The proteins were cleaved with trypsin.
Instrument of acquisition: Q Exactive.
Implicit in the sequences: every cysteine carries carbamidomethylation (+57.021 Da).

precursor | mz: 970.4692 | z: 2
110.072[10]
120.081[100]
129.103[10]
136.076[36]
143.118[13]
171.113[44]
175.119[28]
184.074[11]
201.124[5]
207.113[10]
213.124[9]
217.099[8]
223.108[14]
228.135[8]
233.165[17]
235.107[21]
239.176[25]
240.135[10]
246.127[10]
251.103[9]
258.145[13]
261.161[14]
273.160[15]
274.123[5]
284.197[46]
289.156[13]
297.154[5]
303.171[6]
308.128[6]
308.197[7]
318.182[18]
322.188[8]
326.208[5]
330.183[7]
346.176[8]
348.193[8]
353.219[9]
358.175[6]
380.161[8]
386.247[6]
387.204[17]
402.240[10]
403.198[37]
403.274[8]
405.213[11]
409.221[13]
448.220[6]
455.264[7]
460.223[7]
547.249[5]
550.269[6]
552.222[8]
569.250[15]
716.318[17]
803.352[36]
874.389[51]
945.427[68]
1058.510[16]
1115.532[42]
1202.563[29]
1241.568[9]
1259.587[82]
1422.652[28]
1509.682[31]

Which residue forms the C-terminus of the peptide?
It is arginine (R).

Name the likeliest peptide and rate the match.
IGLFSYGSGLAASFCSFR
Confidence: high, 99%
Other candidates: none

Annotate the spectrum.
120.081 (Imm-F) | 136.076 (Imm-Y) | 143.118 (a2) | 171.113 (b2) | 175.119 (y1) | 207.113 (internal FS-CO) | 217.099 (internal FS-H2O) | 223.108 (internal SY-CO) | 233.165 (internal LF-CO) | 235.107 (internal FS) | 240.135 (internal SGL-H2O) | 251.103 (internal SY) | 258.145 (internal SGL) | 261.161 (internal LF) | 284.197 (b3) | 318.182 (internal GLF) | 322.188 (y2) | 330.183 (internal LFS-H2O) | 348.193 (internal LFS) | 405.213 (internal GLFS) | 409.221 (y3) | 552.222 (y4-NH3) | 569.250 (y4) | 716.318 (y5) | 803.352 (y6) | 874.389 (y7) | 945.427 (y8) | 1058.510 (y9) | 1115.532 (y10) | 1202.563 (y11) | 1241.568 (y12-H2O) | 1259.587 (y12) | 1422.652 (y13) | 1509.682 (y14)

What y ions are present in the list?
y1, y2, y3, y4, y5, y6, y7, y8, y9, y10, y11, y12, y13 and y14.

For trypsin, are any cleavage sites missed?
The peptide contains none.

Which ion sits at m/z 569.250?
m/z 569.250 is labelled y4, which refers to the last 4 residues (CSFR), charge 1+.